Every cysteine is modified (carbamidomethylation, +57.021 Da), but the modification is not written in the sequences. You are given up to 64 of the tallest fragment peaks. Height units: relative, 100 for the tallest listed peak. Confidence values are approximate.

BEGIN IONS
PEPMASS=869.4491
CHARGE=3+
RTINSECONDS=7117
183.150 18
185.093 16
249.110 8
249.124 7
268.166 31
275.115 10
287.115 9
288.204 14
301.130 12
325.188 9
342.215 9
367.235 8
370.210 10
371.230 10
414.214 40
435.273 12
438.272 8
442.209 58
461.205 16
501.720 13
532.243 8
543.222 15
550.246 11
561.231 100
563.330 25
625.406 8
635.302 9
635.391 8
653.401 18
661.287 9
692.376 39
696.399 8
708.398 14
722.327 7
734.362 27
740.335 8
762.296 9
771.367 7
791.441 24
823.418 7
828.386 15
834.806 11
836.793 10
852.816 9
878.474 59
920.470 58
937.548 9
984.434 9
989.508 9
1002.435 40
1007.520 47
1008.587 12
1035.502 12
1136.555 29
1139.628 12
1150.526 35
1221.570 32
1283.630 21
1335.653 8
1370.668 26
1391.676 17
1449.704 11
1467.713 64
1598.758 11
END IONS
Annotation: {"1467.713": "y12", "878.474": "y7", "1007.520": "y8", "692.376": "y5", "1136.555": "y9", "734.362": "y12^2", "1370.668": "y11", "563.330": "y4", "791.441": "y6", "1283.630": "y10", "653.401": "b8", "461.205": "internal-PSFE", "288.204": "y2", "1139.628": "b13", "435.273": "y3", "1008.587": "b12", "1449.704": "y12-H2O", "1598.758": "y13", "370.210": "b5", "937.548": "b11", "989.508": "y8-H2O", "342.215": "a5", "625.406": "a8", "635.391": "b8-H2O"}
Call: AGLGAIGLINGAMPSFEESVEQFIR (very high)
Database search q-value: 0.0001; Protein: Protoporphyrinogen oxidase (Ppx1, Q9T0P9); Protein's organism: Chlamydomonas reinhardtii

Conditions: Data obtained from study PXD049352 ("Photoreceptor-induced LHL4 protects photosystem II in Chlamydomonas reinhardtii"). This sample is of Chlamydomonas reinhardtii origin. The protease here was trypsin. The instrument used was Orbitrap Exploris 480.